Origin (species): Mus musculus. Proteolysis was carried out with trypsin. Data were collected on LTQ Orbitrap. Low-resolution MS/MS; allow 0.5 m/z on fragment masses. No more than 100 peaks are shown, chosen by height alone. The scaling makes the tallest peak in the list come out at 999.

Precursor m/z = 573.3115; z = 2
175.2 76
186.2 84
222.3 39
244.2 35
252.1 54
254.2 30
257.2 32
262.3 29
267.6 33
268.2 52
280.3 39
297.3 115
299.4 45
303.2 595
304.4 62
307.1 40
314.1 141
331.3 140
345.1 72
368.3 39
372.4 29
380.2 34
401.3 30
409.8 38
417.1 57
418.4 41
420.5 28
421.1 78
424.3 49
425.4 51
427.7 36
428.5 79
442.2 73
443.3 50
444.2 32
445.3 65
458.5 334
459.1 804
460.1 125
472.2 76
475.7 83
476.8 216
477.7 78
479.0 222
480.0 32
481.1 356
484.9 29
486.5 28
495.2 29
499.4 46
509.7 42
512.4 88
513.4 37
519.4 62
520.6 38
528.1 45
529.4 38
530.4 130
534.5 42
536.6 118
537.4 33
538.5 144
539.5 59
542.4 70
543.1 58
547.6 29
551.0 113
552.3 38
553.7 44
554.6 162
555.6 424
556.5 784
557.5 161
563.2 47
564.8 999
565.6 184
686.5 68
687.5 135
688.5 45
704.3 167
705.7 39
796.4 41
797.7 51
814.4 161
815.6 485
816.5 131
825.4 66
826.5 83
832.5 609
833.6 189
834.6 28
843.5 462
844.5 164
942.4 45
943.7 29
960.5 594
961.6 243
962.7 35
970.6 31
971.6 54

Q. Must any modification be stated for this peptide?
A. Yes. On the peptide: carbamidomethylation on the N-terminus.

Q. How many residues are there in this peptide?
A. Its length is 10 residues.

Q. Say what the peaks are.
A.
| m/z | ion |
|---|---|
| 175.2 | y1 |
| 186.2 | b1 |
| 297.3 | b2-17 |
| 303.2 | y3 |
| 314.1 | b2 or b5^2 |
| 424.3 | b3-18 |
| 442.2 | b3 |
| 481.1 | y9^2 |
| 542.4 | a4 |
| 552.3 | b4-18 |
| 704.3 | y7 |
| 814.4 | y8-18 |
| 825.4 | b7-18 |
| 832.5 | y8 |
| 833.6 | y8 13C |
| 843.5 | b7 |
| 844.5 | b7 13C |
| 960.5 | y9 |
| 961.6 | y9 13C |
| 971.6 | b9 |

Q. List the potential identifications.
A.
* (+57.02)-KKQQGTDGAR (85%)
* K(+57.02)KQQGTDGAR (5%)
The peaks do not settle the modification site.

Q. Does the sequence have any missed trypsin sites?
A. Yes, 2; the enzyme did not cut after K1 and K2.

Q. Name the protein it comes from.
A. Osteoclast-stimulating factor 1 (Ostf1, Q62422), residues 191 to 200.